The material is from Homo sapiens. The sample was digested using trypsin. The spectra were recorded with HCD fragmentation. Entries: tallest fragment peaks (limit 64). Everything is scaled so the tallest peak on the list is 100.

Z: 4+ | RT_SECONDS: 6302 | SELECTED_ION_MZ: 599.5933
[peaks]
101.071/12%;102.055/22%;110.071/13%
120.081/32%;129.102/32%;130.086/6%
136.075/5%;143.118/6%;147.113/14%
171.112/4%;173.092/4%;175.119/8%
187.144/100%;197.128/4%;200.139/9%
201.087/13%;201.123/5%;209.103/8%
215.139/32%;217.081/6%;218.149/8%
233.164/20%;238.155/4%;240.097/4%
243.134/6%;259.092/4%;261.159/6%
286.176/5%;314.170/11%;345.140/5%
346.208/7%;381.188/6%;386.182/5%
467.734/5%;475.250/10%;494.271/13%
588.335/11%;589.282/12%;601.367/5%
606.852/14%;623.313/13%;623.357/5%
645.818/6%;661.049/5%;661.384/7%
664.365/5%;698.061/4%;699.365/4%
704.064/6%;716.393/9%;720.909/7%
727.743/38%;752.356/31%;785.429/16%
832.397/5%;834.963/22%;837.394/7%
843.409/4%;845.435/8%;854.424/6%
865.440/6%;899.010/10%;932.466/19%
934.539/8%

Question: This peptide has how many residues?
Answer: Its length is 21 residues.

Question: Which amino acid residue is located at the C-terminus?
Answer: Arginine, written R.

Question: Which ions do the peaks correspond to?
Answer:
a(2)+ 187.144
y(19)+++ 727.743
b(2)+ 215.139
y(14)++ 834.963
immonium E 102.055
y(13)++ 785.429
y(10)++ 606.852
immonium Q 101.071
LAE internal 314.170
y(15)++ 899.010
y(1)+ 175.119
y(17)+++ 13C 661.384
y(12)++ 720.909
y(18)+++ 704.064
y(17)+++ 661.049
b(3)+ 286.176
y(11)++ 664.365
y(16)+++ 623.357
b(2)-H2O+ 197.128

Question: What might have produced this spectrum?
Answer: TLAEIAKVELDNMPLRGKQLR, high, 99%

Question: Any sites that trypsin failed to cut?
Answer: The sequence shows 3: after K7, R16 and K18.

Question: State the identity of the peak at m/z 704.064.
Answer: m/z 704.064 is identified as y(18)+++, representing the last 18 residues (EIAKVELDNMPLRGKQLR), charge 3+.

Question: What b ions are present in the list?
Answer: b2 and b3.